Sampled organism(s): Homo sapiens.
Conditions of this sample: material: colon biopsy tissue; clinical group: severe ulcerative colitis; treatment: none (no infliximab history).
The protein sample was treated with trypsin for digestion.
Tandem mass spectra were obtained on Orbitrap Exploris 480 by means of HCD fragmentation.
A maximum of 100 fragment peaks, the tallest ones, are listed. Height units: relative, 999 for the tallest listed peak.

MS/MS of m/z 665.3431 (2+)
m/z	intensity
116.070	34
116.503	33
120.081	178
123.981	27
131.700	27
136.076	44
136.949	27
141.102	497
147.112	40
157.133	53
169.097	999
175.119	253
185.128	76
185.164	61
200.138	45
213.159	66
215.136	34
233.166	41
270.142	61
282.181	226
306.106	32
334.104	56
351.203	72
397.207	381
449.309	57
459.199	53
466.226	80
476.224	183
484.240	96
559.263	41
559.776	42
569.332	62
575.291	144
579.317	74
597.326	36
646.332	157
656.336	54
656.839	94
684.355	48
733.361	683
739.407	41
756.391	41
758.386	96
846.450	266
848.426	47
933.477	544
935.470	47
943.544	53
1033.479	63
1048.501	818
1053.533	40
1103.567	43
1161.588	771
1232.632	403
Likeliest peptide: PALDSLSAVWDR - 0.99
Mods: none | Theoretical neutral mass: 1328.6725 Da | Error: -0.6 ppm | Explained intensity: 81% | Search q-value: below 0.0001 | Observed mass: 1328.672 Da | Order not fixed by the main ion series: W10-D11
Peak assignments: 141.102 (a2), 157.133 (int AL-CO), 169.097 (b2), 175.119 (y1), 185.128 (int AL), 282.181 (b3), 397.207 (b4), 459.199 (y3-NH3), 466.226 (b5-H2O), 476.224 (y3), 484.240 (b5), 569.332 (a6), 575.291 (y4), 579.317 (b6-H2O), 597.326 (b6), 646.332 (y5), 656.336 (precursor-H2O++), 684.355 (b7), 733.361 (y6), 846.450 (y7), 933.477 (y8), 1048.501 (y9), 1161.588 (y10), 1232.632 (y11)